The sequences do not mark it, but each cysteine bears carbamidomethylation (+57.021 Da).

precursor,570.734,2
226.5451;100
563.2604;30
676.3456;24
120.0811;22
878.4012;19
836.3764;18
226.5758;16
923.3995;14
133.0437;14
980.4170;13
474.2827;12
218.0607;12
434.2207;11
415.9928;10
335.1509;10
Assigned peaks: 335.1509 -> y2, 434.2207 -> y3, 563.2604 -> y4, 676.3456 -> y5, 836.3764 -> y6, 923.3995 -> y7, 980.4170 -> y8, 218.0607 -> b2, 133.0437 -> a1
Interpretation: CGSCIEVCR (confidence 99%)
Backbone bonds with an ion: 7 of 8
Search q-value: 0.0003
Measured neutral mass: 1139.453 Da

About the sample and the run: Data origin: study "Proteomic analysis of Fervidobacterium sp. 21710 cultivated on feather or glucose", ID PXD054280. Sample details: organism: Fervidobacterium sp; strain: DSM 21710; genome: CP126500. Proteins were proteolysed with trypsin. MS/MS acquired on Orbitrap Exploris 480.